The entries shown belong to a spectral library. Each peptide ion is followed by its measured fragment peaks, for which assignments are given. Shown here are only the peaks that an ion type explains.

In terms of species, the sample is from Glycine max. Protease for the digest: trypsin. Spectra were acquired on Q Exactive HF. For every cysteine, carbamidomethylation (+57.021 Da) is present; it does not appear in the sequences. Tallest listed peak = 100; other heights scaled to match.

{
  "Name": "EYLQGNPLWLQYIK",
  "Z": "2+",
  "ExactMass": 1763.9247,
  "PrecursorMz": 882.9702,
  "mass_to_charge": [129.102, 130.086, 136.076, 147.113, 159.091, 242.150, 260.197, 265.118, 275.102, 293.113, 388.186, 397.223, 423.262, 534.294, 551.320, 638.364, 664.405, 801.428, 850.481, 1060.619, 1231.680],
  "rel_int": [17, 17, 50, 30, 14, 37, 16, 100, 20, 73, 24, 21, 23, 13, 32, 18, 35, 16, 24, 54, 27],
  "label": ["y1-H2O", "y1-NH3", "imm. Y", "y1", "imm. W", "internal-LQ", "y2", "a2", "b2-H2O", "b2", "b3-H2O", "internal-PLW", "y3", "y4-NH3", "y4", "internal-PLWLQ", "y5", "internal-PLWLQY", "y6", "y8", "y10"]
}
Assignment confidence: 99%

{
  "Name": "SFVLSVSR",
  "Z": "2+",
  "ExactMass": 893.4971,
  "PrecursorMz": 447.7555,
  "mass_to_charge": [72.082, 86.097, 120.081, 158.093, 159.113, 175.119, 183.112, 185.165, 187.107, 201.123, 207.113, 213.159, 235.107, 245.124, 262.151, 334.175, 361.218, 543.325, 544.312, 561.335, 642.392, 660.403],
  "rel_int": [30, 24, 16, 2, 2, 10, 4, 9, 2, 2, 100, 4, 47, 9, 2, 6, 5, 2, 2, 42, 2, 29],
  "label": ["imm. V", "imm. L/I", "imm. F", "y1-NH3", "internal-SV-CO", "y1", "internal-LS-H2O", "internal-VL-CO", "internal-SV", "internal-LS", "a2", "internal-VL", "b2", "y2-NH3", "y2", "b3", "y3", "y5-H2O", "y5-NH3", "y5", "y6-H2O", "y6"]
}
Assignment confidence: 99%

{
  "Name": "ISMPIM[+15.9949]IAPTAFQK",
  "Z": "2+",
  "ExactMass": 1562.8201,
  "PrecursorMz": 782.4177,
  "mass_to_charge": [120.081, 129.102, 130.086, 147.113, 173.128, 183.149, 199.108, 201.123, 211.144, 257.161, 258.144, 261.126, 275.171, 314.155, 332.162, 358.180, 422.240, 471.264, 493.279, 542.300, 616.838, 691.377, 762.413, 875.499, 958.531, 1022.536, 1168.674, 1232.664],
  "rel_int": [23, 23, 13, 23, 12, 73, 28, 24, 40, 12, 19, 20, 16, 13, 15, 81, 19, 22, 13, 25, 37, 100, 69, 39, 30, 31, 16, 15],
  "label": ["imm. F", "y1-H2O", "y1-NH3", "y1", "a2", "internal-PI-CO", "internal-PT", "b2", "internal-PI", "y2-H2O", "y2-NH3", "internal-IM[+15.9949]", "y2", "b3-H2O", "b3", "internal-PIM[+15.9949]", "y3", "internal-PIM[+15.9949]I", "y4", "b5", "y11 2+", "y6", "y7", "y8", "y9-CH4SO", "y9", "y11-CH4SO", "y11"]
}
Assignment confidence: 99%